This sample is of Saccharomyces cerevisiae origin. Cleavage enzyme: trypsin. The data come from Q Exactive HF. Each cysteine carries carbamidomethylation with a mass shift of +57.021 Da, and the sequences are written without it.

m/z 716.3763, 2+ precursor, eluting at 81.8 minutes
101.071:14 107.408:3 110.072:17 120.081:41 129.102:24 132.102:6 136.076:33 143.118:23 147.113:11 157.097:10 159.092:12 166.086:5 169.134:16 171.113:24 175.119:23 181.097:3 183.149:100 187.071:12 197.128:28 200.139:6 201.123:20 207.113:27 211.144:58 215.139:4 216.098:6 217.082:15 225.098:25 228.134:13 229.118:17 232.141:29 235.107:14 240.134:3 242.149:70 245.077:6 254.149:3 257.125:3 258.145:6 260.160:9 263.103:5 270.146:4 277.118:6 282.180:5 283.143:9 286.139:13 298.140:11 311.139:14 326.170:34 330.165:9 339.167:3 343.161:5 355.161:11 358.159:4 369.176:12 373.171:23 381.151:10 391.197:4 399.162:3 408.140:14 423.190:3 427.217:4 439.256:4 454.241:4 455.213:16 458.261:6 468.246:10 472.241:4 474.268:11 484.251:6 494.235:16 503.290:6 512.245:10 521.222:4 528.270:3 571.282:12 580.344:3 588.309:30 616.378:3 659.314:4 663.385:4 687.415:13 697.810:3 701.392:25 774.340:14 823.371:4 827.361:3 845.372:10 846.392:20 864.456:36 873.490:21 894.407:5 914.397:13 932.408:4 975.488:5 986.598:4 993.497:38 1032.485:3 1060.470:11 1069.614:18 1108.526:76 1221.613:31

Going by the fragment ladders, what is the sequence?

The neutral mass of the precursor (m/z 716.3763, 2+) is 1430.738 Da.

In the y series, reading runs from the C-terminus and begins at water plus a proton (19.018):
y1 175.119: +156.101 = R
y2 232.141: +57.022 = G
y4 474.268: +242.127 = a gap consistent with E + L/I, or K + N
y5 588.309: +114.041 = N
y6 701.392: +113.083 = L/I
y7 864.456: +163.064 = Y
y8 993.497: +129.041 = E
y9 1108.526: +115.029 = D
y10 1221.613: +113.087 = L/I
Whole peptide (MH+) minus the last y ion: 210.13 = a gap consistent with L/I + P

b ions, from the N-terminus, starting at a proton (1.007):
b2 211.144: +210.137 = a gap consistent with L/I + P
b4 439.256: +228.112 = a gap consistent with D + L/I, or E + V, or M + P

From these steps alone: <gap 210.137>LDEYLN<gap 242.127>GR. L is written for L/I.

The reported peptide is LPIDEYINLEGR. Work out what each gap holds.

LP accounts for the 210.137 gap (calc. 210.137).
LE accounts for the 242.127 gap (calc. 242.127).
Whole peptide: calculated 1430.741 Da, measured 1430.738.

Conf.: 99%
Identified fragments: 175.119 y1, 232.141 y2, 474.268 y4, 588.309 y5, 701.392 y6, 864.456 y7, 993.497 y8, 1108.526 y9, 1221.613 y10, 211.144 b2, 439.256 b4, 571.282 y5-NH3, 975.488 y8-H2O, 183.149 a2, 326.170 internal-PID, 358.159 internal-IDE, 391.197 internal-YIN, 408.140 internal-DEY, 455.213 internal-PIDE, 521.222 internal-IDEY, 136.076 imm Y